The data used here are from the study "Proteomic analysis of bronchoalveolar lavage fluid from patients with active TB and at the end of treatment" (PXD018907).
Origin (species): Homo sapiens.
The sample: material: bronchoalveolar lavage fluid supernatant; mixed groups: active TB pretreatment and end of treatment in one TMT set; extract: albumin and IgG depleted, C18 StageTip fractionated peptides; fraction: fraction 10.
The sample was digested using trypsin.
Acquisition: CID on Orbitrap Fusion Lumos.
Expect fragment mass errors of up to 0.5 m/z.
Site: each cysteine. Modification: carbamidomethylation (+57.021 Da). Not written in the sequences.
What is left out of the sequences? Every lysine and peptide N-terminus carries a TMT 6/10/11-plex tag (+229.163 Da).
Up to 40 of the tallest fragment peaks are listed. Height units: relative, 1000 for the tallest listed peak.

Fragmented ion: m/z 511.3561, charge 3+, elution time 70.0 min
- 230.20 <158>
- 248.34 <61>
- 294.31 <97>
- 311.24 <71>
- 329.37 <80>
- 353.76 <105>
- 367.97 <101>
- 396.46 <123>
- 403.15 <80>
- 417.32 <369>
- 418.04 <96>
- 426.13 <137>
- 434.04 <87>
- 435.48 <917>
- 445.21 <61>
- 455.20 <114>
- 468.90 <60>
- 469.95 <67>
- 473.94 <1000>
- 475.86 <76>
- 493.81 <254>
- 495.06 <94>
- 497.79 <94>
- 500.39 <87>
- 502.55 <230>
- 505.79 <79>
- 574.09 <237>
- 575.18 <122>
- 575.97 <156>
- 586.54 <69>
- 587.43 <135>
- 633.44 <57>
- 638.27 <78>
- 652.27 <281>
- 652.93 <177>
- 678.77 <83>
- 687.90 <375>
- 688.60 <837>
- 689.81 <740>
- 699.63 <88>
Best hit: KFVIKPI
Confidence in the match: 95%
Mods: only the fixed ones
Elemental formula: C67[13C]12H133N12[15N]3O14
Intensity explained: 23%
Bond coverage: 5 of 6
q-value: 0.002
Specificity: one end was not made by the enzyme
Labelled peaks: b5^3+ = 435.48, b3^2+ = 417.32, b5^2+ = 652.93, b1 = 587.43, b2^2+ = 367.97, y4 = 699.63, y3 = 586.54